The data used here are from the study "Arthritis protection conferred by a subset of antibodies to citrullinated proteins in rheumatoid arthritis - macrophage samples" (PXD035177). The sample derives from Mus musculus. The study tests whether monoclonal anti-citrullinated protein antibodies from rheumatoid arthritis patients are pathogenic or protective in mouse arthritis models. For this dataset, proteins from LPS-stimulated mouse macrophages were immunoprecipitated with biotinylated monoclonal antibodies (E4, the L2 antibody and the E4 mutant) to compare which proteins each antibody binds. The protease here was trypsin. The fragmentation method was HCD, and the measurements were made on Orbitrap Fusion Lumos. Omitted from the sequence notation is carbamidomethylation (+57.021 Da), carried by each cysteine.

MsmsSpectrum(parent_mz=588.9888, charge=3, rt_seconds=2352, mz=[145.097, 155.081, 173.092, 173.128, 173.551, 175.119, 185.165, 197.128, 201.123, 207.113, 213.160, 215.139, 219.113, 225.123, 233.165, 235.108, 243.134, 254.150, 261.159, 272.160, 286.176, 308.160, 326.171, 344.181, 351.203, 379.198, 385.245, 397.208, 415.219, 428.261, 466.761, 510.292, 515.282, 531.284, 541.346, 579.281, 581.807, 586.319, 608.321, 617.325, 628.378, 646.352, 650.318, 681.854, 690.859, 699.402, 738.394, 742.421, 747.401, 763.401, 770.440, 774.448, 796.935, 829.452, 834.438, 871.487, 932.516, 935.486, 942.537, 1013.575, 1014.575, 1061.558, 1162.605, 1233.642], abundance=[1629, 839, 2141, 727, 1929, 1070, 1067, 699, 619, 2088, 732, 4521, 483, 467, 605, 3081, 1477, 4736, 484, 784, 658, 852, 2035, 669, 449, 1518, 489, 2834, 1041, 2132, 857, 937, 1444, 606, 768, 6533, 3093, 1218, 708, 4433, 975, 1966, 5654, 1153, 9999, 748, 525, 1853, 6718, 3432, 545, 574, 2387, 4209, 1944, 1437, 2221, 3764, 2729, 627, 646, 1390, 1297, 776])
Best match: ATVLFATETGKSEALAR (prob. 0.99)
PTMs: none
Molecular formula: C77H129N21O26
Theoretical neutral mass: 1763.9418 Da
Error: +1.6 ppm
Matched intensity: 46%
Precursor neutral mass: 1763.945 Da
Annotation: 690.859 is y13^2, 747.401 is y14^2, 254.150 is b3-H2O, 617.325 is y12^2, 581.807 is y11^2, 796.935 is y15^2, 932.516 is y9, 173.092 is b2, 646.352 is y6, 145.097 is a2, 1061.558 is y10, 1162.605 is y11, 681.854 is y13-H2O^2, 175.119 is y1, 185.165 is VL-CO internal, 466.761 is y9^2, 155.081 is b2-H2O, 272.160 is b3, 1233.642 is y12, 213.160 is VL internal, 173.128 is TV-CO internal, 608.321 is y12-H2O^2, 201.123 is TV internal, 531.284 is y10^2, 233.165 is LF-CO internal, 774.448 is y7, 738.394 is y14-H2O^2, 385.245 is b4, 261.159 is LF internal, 219.113 is FA internal
Probable co-eluting peptide: EITALAPSTM(ox)K (2+), giving 243.134 is b2, 344.181 is b3, 415.219 is b4, 579.281 is y5, 650.318 is y6, 763.401 is y7, 834.438 is y8, 935.486 is y9